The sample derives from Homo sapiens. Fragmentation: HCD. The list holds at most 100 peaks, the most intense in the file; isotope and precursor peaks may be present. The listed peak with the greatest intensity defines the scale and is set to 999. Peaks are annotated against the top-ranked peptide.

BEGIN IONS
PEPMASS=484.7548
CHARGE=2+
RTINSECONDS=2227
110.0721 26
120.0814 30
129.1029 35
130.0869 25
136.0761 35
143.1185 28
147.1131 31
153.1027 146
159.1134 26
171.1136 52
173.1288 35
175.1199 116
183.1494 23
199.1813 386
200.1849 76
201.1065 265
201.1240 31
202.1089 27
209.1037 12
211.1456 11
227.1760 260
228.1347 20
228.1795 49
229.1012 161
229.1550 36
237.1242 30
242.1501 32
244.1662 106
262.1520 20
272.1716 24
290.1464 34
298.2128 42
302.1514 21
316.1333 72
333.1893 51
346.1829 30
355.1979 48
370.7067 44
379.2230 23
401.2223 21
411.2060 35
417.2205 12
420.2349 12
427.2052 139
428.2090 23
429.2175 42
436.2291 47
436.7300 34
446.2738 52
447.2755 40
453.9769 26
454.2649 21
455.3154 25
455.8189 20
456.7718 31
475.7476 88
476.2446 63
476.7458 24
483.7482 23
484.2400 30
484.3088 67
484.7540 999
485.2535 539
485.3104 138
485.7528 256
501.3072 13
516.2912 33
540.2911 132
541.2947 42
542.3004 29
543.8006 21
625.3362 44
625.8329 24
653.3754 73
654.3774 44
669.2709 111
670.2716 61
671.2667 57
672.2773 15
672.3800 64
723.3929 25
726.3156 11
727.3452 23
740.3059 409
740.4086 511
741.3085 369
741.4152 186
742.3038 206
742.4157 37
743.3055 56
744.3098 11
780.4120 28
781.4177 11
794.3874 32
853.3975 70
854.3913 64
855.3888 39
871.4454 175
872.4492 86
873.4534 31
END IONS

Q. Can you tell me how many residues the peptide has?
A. Its length is 8 residues.

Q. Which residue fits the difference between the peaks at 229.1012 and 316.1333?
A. Gap 87.0321: serine (S), residue mass 87.0320.

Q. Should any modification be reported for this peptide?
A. No, none.

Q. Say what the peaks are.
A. imm(H) (110.0721); y1 (175.1199); a2 (201.1065); a2 iso1 (202.1089); b2 (229.1012); y2 (290.1464); b3 (316.1333); y6(2+) (370.7067); a4 (401.2223); b4-H2O (411.2060); y3 (427.2052); y3 iso1 (428.2090); b4 (429.2175); y7(2+) (436.2291); y7(2+) iso1 (436.7300); precursor-H2O(2+) (475.7476); precursor-H2O(2+) iso1 (476.2446); precursor-H2O(2+) iso2 (476.7458); precursor(2+) (484.7540); precursor(2+) iso1 (485.2535); precursor(2+) iso2 (485.7528); y4 (540.2911); y4 iso1 (541.2947); y4 iso2 (542.3004); y5 (653.3754); y5 iso1 (654.3774); y6 (740.4086); y6 iso1 (741.4152); y6 iso2 (742.4157); b7 (794.3874); y7 (871.4454); y7 iso1 (872.4492); y7 iso2 (873.4534)

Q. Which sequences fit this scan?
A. PMSLLHDR (high)

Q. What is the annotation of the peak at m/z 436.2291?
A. That's y7(2+) at m/z 436.2291, in other words the last 7 residues (MSLLHDR), charge 2+.

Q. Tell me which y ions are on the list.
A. y1, y2, y3, y4, y5, y6 and y7.

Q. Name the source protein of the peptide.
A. Nucleolar GTP-binding protein 2 (GNL2, Q13823), residues 117 to 124.